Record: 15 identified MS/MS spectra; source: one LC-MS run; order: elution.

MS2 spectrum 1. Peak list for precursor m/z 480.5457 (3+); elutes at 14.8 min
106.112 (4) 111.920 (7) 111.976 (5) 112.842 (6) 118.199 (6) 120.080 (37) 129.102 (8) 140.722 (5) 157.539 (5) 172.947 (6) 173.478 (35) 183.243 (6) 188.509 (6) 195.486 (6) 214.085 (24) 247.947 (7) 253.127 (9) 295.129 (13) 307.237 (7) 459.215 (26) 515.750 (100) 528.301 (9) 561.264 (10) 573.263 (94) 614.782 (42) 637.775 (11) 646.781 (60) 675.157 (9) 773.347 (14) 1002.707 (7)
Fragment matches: 561.264 is y4, 773.347 is y6 +PD, 515.750 is y8^2 +TR, 573.263 is y9^2 +D, 646.781 is y10^2 +M[Oxidation], 614.782 is y10-64^2, 637.775 is y10-18^2, 459.215 is p-64^3, 120.080 is Imm-F
Ranked matches:
  FM[Oxidation]DTRPDEQER	very high

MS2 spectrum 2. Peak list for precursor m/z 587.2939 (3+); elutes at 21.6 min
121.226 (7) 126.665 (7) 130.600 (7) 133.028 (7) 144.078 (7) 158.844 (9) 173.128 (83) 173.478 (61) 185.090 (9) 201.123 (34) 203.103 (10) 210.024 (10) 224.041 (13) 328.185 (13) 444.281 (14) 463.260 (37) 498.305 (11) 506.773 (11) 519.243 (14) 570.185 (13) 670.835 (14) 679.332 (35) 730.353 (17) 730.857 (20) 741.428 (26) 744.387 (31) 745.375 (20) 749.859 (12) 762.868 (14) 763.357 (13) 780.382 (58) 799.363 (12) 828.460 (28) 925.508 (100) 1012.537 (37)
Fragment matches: 498.305 is y4, 741.428 is y7 +GSV, 828.460 is y8 +S, 925.508 is y9 +P, 463.260 is y9^2, 1012.537 is y10 +S, 506.773 is y10^2, 679.332 is y13^2 +TDE, 780.382 is y15^2 +TT, 201.123 is b2 +TV, 173.128 is a2, 203.103 is internal TT
Ranked matches:
  TVTTTDESPSGSVTLHK	high

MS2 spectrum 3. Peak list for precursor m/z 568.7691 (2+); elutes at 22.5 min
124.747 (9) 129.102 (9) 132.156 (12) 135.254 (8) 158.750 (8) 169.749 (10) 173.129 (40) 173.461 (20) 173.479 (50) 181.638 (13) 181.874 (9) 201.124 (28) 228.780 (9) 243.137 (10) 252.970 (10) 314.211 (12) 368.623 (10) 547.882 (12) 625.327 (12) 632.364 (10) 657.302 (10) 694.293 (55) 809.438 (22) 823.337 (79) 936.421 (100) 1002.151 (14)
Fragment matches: 694.293 is y6, 823.337 is y7 +E, 936.421 is y8 +L, 201.124 is b2 +SL, 314.211 is b3 +L, 129.102 is y1-18, 173.129 is a2, 243.137 is internal LE
Ranked matches:
  SLLESEDTDK	high

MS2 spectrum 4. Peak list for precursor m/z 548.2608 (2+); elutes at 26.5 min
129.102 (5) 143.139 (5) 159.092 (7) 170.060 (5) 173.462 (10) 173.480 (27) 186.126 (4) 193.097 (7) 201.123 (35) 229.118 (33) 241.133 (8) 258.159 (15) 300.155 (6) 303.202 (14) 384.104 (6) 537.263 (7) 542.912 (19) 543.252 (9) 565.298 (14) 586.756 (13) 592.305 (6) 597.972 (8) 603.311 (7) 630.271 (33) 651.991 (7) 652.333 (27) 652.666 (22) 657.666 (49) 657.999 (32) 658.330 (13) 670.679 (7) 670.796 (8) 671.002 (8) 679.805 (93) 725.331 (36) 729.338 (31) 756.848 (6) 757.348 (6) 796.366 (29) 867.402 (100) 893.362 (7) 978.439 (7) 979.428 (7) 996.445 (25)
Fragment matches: 303.202 is y3 +GVK, 565.298 is y5 +FD, 725.331 is y6 +C[Carbamidomethyl], 796.366 is y7 +A, 867.402 is y8 +A, 996.445 is y9 +E, 229.118 is b2 +VE, 300.155 is b3 +A, 129.102 is y1-18, 978.439 is y9-18, 201.123 is a2
Ranked matches:
  VEAAC[Carbamidomethyl]FDGVK	very high

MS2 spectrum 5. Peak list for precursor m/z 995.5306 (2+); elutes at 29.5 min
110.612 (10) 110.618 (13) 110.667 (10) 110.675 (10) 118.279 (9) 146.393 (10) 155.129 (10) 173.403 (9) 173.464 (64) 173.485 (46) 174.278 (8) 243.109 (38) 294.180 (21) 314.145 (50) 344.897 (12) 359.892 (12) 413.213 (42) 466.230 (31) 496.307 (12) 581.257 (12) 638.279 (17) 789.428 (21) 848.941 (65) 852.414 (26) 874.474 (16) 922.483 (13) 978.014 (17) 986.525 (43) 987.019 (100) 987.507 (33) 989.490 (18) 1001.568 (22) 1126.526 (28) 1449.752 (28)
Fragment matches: 294.180 is y2 +FK, 466.230 is y4 +GD, 581.257 is y5 +D, 638.279 is y6 +G, 852.414 is y8 +TL, 1126.526 is y10 +HH, 1449.752 is y13 +PLL, 789.428 is y14^2 +K, 874.474 is y16^2 +AV, 243.109 is b2 +NQ, 314.145 is b3 +A, 413.213 is b4 +V, 848.941 is b16^2, 922.483 is b17^2 +F, 986.525 is p-18^2, 987.019 is p-17^2
Ranked matches:
  NQAVKPLLHHTLGDGDFK	very high

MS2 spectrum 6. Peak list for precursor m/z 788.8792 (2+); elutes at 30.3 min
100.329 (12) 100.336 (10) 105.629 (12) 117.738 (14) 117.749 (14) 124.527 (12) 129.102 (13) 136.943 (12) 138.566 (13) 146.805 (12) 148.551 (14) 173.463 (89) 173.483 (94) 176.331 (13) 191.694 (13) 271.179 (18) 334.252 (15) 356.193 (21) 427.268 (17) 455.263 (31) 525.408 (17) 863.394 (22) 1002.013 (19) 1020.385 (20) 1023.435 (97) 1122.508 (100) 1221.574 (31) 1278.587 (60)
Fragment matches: 863.394 is y7, 1023.435 is y8 +C[Carbamidomethyl], 1122.508 is y9 +V, 1221.574 is y10 +V, 1278.587 is y11 +G, 356.193 is b5, 455.263 is b6 +V, 129.102 is y1-18, 427.268 is a6
Ranked matches:
  AAGVGVVC[Carbamidomethyl]TDEEIEK	high

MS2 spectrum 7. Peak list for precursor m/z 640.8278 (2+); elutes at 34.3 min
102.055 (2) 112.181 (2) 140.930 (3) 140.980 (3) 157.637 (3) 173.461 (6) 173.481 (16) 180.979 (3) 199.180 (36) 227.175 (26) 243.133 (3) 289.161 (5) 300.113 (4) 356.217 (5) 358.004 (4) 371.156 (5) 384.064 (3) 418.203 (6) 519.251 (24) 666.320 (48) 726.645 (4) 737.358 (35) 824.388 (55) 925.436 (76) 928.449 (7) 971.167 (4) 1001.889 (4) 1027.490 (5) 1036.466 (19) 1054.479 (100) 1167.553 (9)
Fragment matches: 289.161 is y2 +NR, 418.203 is y3 +E, 519.251 is y4 +T, 666.320 is y5 +F, 737.358 is y6 +A, 824.388 is y7 +S, 925.436 is y8 +T, 1054.479 is y9 +E, 1167.553 is y10 +L, 227.175 is b2 +LL, 356.217 is b3 +E, 1036.466 is y9-18, 199.180 is a2, 243.133 is internal LE, 102.055 is Imm-E
Ranked matches:
  LLETSAFTENR	very high

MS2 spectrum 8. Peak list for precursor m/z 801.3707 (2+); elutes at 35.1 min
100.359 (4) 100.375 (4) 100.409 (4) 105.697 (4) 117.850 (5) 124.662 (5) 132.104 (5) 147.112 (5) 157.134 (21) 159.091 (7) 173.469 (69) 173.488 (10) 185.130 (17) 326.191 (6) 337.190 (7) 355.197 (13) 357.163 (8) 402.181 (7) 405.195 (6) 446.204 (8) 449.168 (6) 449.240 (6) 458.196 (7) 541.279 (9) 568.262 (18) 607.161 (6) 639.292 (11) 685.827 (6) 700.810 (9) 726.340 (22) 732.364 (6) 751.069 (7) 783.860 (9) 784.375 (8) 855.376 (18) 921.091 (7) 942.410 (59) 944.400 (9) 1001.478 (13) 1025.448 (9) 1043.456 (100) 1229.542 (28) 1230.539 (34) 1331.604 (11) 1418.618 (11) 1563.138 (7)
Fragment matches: 147.112 is y1 +K, 405.195 is y3 +EE, 568.262 is y4 +Y, 639.292 is y5 +A, 726.340 is y6 +S, 855.376 is y7 +E, 942.410 is y8 +S, 1043.456 is y9 +T, 1229.542 is y10 +W, 185.130 is b2 +AL, 1025.448 is y9-18, 700.810 is y12-17^2, 355.197 is b4-18, 541.279 is b5-18, 157.134 is a2, 159.091 is Imm-W, 1230.539 is y10 M+1
Ranked matches:
  ALSTWTSESAYEEK	very high

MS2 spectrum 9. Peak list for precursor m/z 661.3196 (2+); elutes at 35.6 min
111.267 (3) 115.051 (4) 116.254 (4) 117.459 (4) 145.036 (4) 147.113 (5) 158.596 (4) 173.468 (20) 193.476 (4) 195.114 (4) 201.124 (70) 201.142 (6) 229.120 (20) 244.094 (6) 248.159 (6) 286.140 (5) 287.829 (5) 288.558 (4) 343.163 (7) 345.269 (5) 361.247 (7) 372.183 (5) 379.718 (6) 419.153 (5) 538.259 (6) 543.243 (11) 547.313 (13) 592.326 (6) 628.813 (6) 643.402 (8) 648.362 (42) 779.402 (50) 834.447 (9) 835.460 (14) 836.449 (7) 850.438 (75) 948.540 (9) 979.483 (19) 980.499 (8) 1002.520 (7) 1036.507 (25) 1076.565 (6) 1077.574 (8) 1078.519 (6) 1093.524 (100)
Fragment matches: 147.113 is y1 +K, 248.159 is y2 +T, 361.247 is y3 +I, 547.313 is y5 +AD, 648.362 is y6 +T, 779.402 is y7 +M, 850.438 is y8 +A, 979.483 is y9 +E, 1036.507 is y10 +G, 1093.524 is y11 +G, 229.120 is b2 +DL, 286.140 is b3 +G, 343.163 is b4 +G, 543.243 is b6 +EA, 538.259 is y11-18^2, 201.124 is a2, 115.051 is internal GG, 244.094 is internal GGE
Ranked matches:
  DLGGEAMTADITK	very high

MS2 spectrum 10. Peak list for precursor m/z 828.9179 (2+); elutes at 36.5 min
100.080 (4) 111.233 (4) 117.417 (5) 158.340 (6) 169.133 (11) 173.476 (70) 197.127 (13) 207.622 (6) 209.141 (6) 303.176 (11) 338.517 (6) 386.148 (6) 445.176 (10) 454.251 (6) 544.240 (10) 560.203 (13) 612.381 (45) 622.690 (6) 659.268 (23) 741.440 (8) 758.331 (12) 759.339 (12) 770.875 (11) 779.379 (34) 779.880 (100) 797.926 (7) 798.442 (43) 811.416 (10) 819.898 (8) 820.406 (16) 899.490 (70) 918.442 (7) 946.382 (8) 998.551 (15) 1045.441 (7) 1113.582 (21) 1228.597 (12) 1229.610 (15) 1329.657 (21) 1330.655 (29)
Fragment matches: 303.176 is y2 +QR, 612.381 is y5 +PLV, 798.442 is y7 +GE, 899.490 is y8 +T, 998.551 is y9 +V, 1113.582 is y10 +D, 1329.657 is y12 +TD, 779.379 is y14^2 +PM, 197.127 is b2 +VP, 544.240 is b5 +MTD, 659.268 is b6 +D, 758.331 is b7 +V, 1045.441 is b10 +TGE, 169.133 is a2, 820.406 is p-17^2, 445.176 is internal PMTD, 560.203 is internal PMTDD, 1330.655 is y12 M+1
Ranked matches:
  VPMTDDVTGEPLVQR	very high

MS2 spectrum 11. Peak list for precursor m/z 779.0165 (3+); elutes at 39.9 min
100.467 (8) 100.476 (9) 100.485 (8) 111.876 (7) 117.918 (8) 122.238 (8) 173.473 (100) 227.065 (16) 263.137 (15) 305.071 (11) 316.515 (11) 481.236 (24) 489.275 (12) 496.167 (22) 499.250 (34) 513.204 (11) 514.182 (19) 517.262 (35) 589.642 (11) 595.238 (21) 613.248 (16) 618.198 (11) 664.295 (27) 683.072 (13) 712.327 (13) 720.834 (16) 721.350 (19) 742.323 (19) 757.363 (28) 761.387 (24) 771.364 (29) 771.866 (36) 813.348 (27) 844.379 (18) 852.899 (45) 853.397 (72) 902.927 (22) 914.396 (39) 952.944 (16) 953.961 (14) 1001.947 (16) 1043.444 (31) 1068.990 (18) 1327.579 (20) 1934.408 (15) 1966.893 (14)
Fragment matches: 742.323 is y6, 813.348 is y7 +A, 914.396 is y8 +T, 1043.444 is y9 +E, 1327.579 is y12 +GNL, 664.295 is y12^2, 720.834 is y13^2 +I, 771.364 is y14^2 +T, 852.899 is y15^2 +Y, 952.944 is y17^2 +TV, 712.327 is y13-17^2, 844.379 is y15-17^2, 227.065 is b2-18, 514.182 is b5-18, 613.248 is b6-18, 771.866 is y14^2 M+1, 853.397 is y15^2 M+1
Ranked matches:
  EDGETVYTIGNLETADDAEHR	high

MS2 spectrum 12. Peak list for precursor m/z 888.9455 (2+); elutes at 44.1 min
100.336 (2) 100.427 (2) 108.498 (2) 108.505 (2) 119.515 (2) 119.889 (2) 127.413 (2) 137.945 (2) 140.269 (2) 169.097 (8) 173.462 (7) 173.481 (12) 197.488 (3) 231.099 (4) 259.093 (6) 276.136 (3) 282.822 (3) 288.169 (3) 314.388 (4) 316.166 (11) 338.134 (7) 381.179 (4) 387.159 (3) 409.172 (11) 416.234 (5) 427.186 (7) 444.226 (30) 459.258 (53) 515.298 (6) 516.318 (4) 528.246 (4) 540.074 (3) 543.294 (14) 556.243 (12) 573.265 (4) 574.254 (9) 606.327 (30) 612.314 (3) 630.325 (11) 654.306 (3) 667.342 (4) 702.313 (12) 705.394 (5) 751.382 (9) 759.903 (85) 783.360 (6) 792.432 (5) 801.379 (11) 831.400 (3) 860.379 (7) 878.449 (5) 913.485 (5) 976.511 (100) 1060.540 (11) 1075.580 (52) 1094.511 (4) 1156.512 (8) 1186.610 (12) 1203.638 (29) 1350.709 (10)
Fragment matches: 459.258 is y4, 606.327 is y5 +F, 705.394 is y6 +V, 792.432 is y7 +S, 976.511 is y9 +SP, 1075.580 is y10 +V, 1203.638 is y11 +Q, 1350.709 is y12 +F, 759.903 is y14^2 +PA, 259.093 is b2 +EE, 427.186 is b4 +PA, 574.254 is b5 +F, 702.313 is b6 +Q, 801.379 is b7 +V, 1186.610 is y11-17, 667.342 is y12-17^2, 338.134 is b3-18, 409.172 is b4-18, 556.243 is b5-18, 231.099 is a2, 169.097 is internal PA, 276.136 is internal FQ, 316.166 is internal PAF, 444.226 is internal PAFQ, 543.294 is internal PAFQV, 630.325 is internal PAFQVS
Ranked matches:
  EEPAFQVSPSVFPSQK	very high

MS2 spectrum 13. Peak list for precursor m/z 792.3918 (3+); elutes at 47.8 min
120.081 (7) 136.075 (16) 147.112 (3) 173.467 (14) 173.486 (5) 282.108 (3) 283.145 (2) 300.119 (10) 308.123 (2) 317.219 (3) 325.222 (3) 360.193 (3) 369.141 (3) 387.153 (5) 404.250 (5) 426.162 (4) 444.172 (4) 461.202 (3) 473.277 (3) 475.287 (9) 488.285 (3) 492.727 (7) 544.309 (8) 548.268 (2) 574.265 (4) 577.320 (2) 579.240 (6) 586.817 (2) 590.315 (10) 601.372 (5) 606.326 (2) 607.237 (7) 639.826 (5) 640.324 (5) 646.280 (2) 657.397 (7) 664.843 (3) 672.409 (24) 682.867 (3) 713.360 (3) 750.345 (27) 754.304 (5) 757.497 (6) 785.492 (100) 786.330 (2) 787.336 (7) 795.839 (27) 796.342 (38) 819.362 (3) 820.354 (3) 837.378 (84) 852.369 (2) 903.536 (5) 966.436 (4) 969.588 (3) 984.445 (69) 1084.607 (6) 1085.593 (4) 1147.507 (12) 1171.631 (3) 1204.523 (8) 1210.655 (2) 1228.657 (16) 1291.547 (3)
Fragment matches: 147.112 is y1 +K, 317.219 is y3 +GL, 404.250 is y4 +S, 475.287 is y5 +A, 590.315 is y6 +D, 750.345 is y7 +C[Carbamidomethyl], 837.378 is y8 +S, 984.445 is y9 +F, 492.727 is y9^2, 1147.507 is y10 +Y, 574.265 is y10^2, 1204.523 is y11 +G, 1291.547 is y12 +S, 646.280 is y12^2, 795.839 is y15^2 +PSD, 325.222 is b3 +KPV, 488.285 is b4 +Y, 601.372 is b5 +L, 672.409 is b6 +A, 785.492 is b7 +I, 969.588 is b9 +PS, 1084.607 is b10 +D, 1171.631 is b11 +S, 1228.657 is b12 +G, 819.362 is y8-18, 820.354 is y8-17, 966.436 is y9-18, 787.336 is y15-17^2, 577.320 is b11-18^2, 1210.655 is b12-18, 606.326 is b12-17^2, 757.497 is a7, 282.108 is internal PSD-18, 300.119 is internal PSD, 308.123 is internal SGY, 360.193 is internal PVY, 387.153 is internal PSDS, 444.172 is internal PSDSG, 473.277 is internal PVYL, 544.309 is internal PVYLA, 607.237 is internal PSDSGY, 657.397 is internal PVYLAI, 120.081 is Imm-F, 136.075 is Imm-Y, 796.342 is y15^2 M+1
Ranked matches:
  KPVYLAIPSDSGYFSC[Carbamidomethyl]DASGLK	very high

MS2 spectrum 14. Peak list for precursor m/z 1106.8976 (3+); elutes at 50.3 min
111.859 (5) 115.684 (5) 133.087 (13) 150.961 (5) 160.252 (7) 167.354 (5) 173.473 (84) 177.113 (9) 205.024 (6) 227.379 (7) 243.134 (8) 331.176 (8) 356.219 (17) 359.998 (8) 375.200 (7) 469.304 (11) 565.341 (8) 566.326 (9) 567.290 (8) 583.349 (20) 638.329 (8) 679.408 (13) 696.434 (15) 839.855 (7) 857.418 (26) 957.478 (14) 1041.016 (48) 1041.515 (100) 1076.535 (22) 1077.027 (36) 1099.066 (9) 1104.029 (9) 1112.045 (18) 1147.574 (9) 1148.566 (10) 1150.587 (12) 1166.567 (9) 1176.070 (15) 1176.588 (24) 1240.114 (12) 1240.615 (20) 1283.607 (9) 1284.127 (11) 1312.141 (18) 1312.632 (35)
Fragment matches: 857.418 is y18^2, 1041.016 is y23^2, 1076.535 is y24^2 +A, 1112.045 is y25^2 +A, 1147.574 is y26^2 +A, 1240.114 is y29^2 +GAG, 1312.141 is y31^2 +GS, 243.134 is b2 +EL, 356.219 is b3 +L, 469.304 is b4 +L, 583.349 is b5 +N, 696.434 is b6 +I, 565.341 is b5-18, 566.326 is b5-17, 679.408 is b6-17, 1041.515 is y23^2 M+1, 1240.615 is y29^2 M+1, 1312.632 is y31^2 M+1
Ranked matches:
  ELLLNIGSGAGAAAPAAGAPAAAAGEAAAEEAKEEAK	high

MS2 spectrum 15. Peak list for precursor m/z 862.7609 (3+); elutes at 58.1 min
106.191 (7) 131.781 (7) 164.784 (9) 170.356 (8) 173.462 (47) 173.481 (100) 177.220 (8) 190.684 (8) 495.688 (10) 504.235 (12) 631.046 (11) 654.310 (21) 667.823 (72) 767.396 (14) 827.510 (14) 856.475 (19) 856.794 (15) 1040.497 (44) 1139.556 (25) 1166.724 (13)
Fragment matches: 654.310 is y6, 767.396 is y7 +L, 1040.497 is y10 +GSE, 1139.556 is y11 +V, 504.235 is b8^2, 667.823 is b11^2 +LVD
Ranked matches:
  NQQQIHEELVDLVGSELDASFSK	high

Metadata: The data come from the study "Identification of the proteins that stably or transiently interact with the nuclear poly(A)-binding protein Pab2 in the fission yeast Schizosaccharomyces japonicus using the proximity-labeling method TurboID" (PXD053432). The biological material was derived from Schizosaccharomyces japonicus. Conditions of this sample: material: vegetative cells; genotype: Pab2-TurboID fusion; treatment: bait: Pab2-TurboID proximity labeling; extract: streptavidin enrichment of biotinylated proteins. The enzyme used for digestion was trypsin. Instrument: Orbitrap Fusion (fragmentation by HCD).